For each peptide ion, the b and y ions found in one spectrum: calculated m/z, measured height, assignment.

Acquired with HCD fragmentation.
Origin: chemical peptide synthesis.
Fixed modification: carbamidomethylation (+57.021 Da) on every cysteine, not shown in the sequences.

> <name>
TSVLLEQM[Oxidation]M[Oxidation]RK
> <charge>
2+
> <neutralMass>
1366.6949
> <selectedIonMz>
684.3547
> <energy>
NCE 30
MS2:
• 147.113 — 11 y1;
• 189.087 — 40 b2;
• 288.155 — 100 b3;
• 303.214 — 10 y2;
• 401.239 — 59 b4;
• 427.697 — 5 y6++;
• 450.249 — 11 y3;
• 484.239 — 29 y7++;
• 514.324 — 11 b5;
• 540.781 — 48 y8++;
• 590.315 — 39 y9++;
• 597.285 — 15 y4;
• 633.831 — 18 y10++;
• 725.343 — 38 y5;
• 854.386 — 89 y6;
• 967.470 — 73 y7;
• 1080.554 — 42 y8;
• 1179.622 — 5 y9

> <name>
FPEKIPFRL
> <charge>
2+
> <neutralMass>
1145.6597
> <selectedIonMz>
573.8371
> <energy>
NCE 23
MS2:
• 132.102 — 6 y1;
• 245.128 — 14 b2;
• 374.171 — 18 b3;
• 387.255 — 5 y6++;
• 451.777 — 16 y7++;
• 500.303 — 100 y8++;
• 502.266 — 16 b4;
• 508.290 — 13 b8++;
• 532.324 — 63 y4;
• 615.350 — 32 b5;
• 645.408 — 29 y5;
• 773.503 — 23 y6;
• 902.546 — 25 y7

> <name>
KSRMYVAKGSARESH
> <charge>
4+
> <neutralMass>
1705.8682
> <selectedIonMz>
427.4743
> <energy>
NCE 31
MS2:
• 156.077 — 36 y1;
• 186.621 — 1 b3++;
• 243.109 — 10 y2;
• 291.151 — 5 y8+++;
• 300.148 — 2 y5++;
• 314.830 — 9 y9+++;
• 333.673 — 6 b5++;
• 343.664 — 4 y6++;
• 347.853 — 4 y10+++;
• 372.175 — 45 y7++;
• 383.207 — 9 b6++;
• 402.207 — 1 y11+++;
• 436.223 — 53 y8++;
• 471.741 — 57 y9++;
• 482.773 — 2 b8++;
• 488.930 — 2 b13+++;
• 497.921 — 4 y13+++;
• 503.276 — 6 b4;
• 517.940 — 4 b14+++;
• 526.932 — 100 y14+++;
• 528.253 — 3 y4;
• 599.290 — 4 y5;
• 602.807 — 3 y11++;
• 666.339 — 6 b5;
• 668.327 — 4 y12++;
• 686.322 — 7 y6;
• 743.343 — 51 y7;
• 765.408 — 4 b6;
• 836.445 — 7 b7;
• 871.438 — 5 y8;
• 942.475 — 2 y9

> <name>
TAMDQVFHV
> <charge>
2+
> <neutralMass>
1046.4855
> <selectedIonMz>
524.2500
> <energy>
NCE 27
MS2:
• 118.086 — 2 y1;
• 173.092 — 61 b2;
• 255.145 — 19 y2;
• 304.133 — 4 b3;
• 315.174 — 1 y5++;
• 372.687 — 1 y6++;
• 402.214 — 18 y3;
• 419.159 — 5 b4;
• 438.208 — 22 y7++;
• 465.711 — 2 b8++;
• 473.726 — 4 y8++;
• 501.282 — 12 y4;
• 547.218 — 1 b5;
• 629.341 — 16 y5;
• 646.286 — 2 b6;
• 744.367 — 57 y6;
• 793.355 — 1 b7;
• 875.408 — 100 y7;
• 946.445 — 11 y8

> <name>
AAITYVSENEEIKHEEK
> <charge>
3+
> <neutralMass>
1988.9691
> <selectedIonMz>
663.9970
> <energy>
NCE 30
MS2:
• 143.081 — 21 b2;
• 147.113 — 16 y1;
• 256.166 — 18 b3;
• 276.155 — 10 y2;
• 357.213 — 16 b4;
• 405.198 — 11 y3;
• 542.257 — 19 y4;
• 642.807 — 12 y10++;
• 670.352 — 17 y5;
• 686.323 — 63 y11++;
• 735.857 — 64 y12++;
• 817.389 — 74 y13++;
• 867.913 — 100 y14++;
• 924.455 — 27 y15++;
• 1371.639 — 17 y11

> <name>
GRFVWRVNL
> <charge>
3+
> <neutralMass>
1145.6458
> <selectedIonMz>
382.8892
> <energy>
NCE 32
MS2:
• 132.102 — 34 y1;
• 214.130 — 61 b2;
• 361.198 — 54 b3;
• 401.727 — 100 b6++;
• 451.261 — 8 b7++;
• 460.267 — 33 b4;
• 467.269 — 8 y7++;
• 501.314 — 22 y4;
• 508.283 — 94 b8++;
• 646.346 — 24 b5;
• 687.394 — 26 y5;
• 802.447 — 10 b6

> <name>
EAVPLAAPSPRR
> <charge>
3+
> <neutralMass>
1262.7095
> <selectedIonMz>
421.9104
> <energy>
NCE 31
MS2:
• 175.119 — 10 y1;
• 201.087 — 23 b2;
• 214.640 — 1 y3++;
• 300.155 — 2 b3;
• 306.682 — 11 y5++;
• 342.201 — 9 y6++;
• 377.720 — 41 y7++;
• 428.273 — 2 y3;
• 434.262 — 38 y8++;
• 482.788 — 100 y9++;
• 515.305 — 1 y4;
• 532.322 — 5 y10++;
• 567.841 — 1 y11++;
• 581.329 — 1 b6;
• 612.358 — 12 y5;
• 683.395 — 3 y6;
• 754.432 — 6 y7;
• 867.516 — 1 y8

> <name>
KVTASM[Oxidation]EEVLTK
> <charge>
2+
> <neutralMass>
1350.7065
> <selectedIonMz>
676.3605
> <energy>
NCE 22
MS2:
• 147.113 — 22 y1;
• 228.171 — 38 b2;
• 248.160 — 45 y2;
• 329.218 — 11 b3;
• 361.245 — 25 y3;
• 400.255 — 14 b4;
• 446.708 — 3 b8++;
• 460.313 — 21 y4;
• 487.287 — 6 b5;
• 496.242 — 5 b9++;
• 512.255 — 4 y9++;
• 552.784 — 6 b10++;
• 562.779 — 15 y10++;
• 589.356 — 11 y5;
• 603.308 — 19 b11++;
• 612.313 — 24 y11++;
• 634.323 — 2 b6;
• 718.398 — 6 y6;
• 763.365 — 7 b7;
• 865.434 — 7 y7;
• 892.408 — 16 b8;
• 952.466 — 29 y8;
• 991.477 — 20 b9;
• 1023.503 — 23 y9;
• 1104.561 — 34 b10;
• 1124.550 — 100 y10;
• 1205.608 — 20 b11;
• 1223.619 — 41 y11

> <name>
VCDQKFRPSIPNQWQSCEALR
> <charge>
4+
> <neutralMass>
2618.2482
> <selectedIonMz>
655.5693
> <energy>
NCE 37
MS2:
• 175.119 — 49 y1;
• 260.106 — 15 b2;
• 288.203 — 9 y2;
• 359.240 — 22 y3;
• 375.133 — 6 b3;
• 488.283 — 19 y4;
• 524.265 — 12 b13+++;
• 559.774 — 11 b9++;
• 616.316 — 41 b10++;
• 648.313 — 26 y5;
• 721.864 — 21 b12++;
• 735.345 — 100 y6;
• 785.893 — 12 b13++;
• 863.404 — 59 y7;
• 934.456 — 15 b7;
• 1049.483 — 15 y8;
• 1231.625 — 16 b10

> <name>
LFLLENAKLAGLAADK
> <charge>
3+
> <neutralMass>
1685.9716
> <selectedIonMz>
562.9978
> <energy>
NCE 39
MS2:
• 147.113 — 54 y1;
• 261.160 — 100 b2;
• 262.140 — 48 y2;
• 333.177 — 39 y3;
• 374.244 — 13 b3;
• 404.214 — 34 y4;
• 443.771 — 8 y9++;
• 479.290 — 4 y10++;
• 517.298 — 11 y5;
• 536.311 — 14 y11++;
• 574.320 — 41 y6;
• 600.833 — 15 y12++;
• 645.357 — 55 y7;
• 657.375 — 29 y13++;
• 713.917 — 14 y14++;
• 758.441 — 60 y8;
• 787.451 — 7 y15++;
• 886.536 — 34 y9;
• 957.573 — 20 y10;
• 1071.616 — 17 y11;
• 1200.658 — 16 y12;
• 1313.742 — 5 y13

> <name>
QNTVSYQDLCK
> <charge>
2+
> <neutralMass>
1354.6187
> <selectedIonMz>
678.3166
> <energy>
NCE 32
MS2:
• 147.113 — 10 y1;
• 243.109 — 17 b2;
• 307.143 — 53 y2;
• 344.156 — 11 b3;
• 420.228 — 24 y3;
• 535.254 — 24 y4;
• 663.313 — 17 y5;
• 826.376 — 31 y6;
• 913.408 — 100 y7;
• 1012.477 — 25 y8;
• 1113.525 — 22 y9;
• 1227.567 — 5 y10